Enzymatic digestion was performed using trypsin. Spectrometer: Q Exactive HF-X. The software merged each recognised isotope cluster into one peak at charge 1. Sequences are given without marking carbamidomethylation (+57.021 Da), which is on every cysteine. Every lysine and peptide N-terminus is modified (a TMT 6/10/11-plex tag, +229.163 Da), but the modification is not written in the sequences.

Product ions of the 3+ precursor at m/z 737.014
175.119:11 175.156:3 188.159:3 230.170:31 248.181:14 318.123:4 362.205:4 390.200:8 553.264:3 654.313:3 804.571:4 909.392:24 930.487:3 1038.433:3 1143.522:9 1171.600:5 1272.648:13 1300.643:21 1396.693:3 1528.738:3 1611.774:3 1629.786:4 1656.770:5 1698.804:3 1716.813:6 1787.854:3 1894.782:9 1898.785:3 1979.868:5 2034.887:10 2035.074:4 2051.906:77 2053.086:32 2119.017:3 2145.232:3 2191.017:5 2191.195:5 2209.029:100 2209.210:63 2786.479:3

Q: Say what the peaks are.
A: y1 +R at 175.119, y8 at 909.392, y9 +E at 1038.433, y12 +TCK at 1656.770, b1 +C at 390.200, b2 +Y at 553.264, b3 +T at 654.313, b5 +CK at 1171.600, b6 +E at 1300.643, b8 +PM at 1528.738, b9 +T at 1629.786, b10 +S at 1716.813, b11 +A at 1787.854, y2-NH3 at 318.123, b9-H2O at 1611.774, b10-H2O at 1698.804, a1 at 362.205, a6 at 1272.648, precursor at 2209.029, tag ion at 230.170

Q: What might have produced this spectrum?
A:
1. CYTCKEPMTSASCR (high)

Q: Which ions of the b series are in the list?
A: b1, b2, b3, b5, b6, b8, b9, b10 and b11.

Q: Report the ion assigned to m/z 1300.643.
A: Ion b6 is the peak at m/z 1300.643: the first 6 residues (CYTCKE), charge 1+.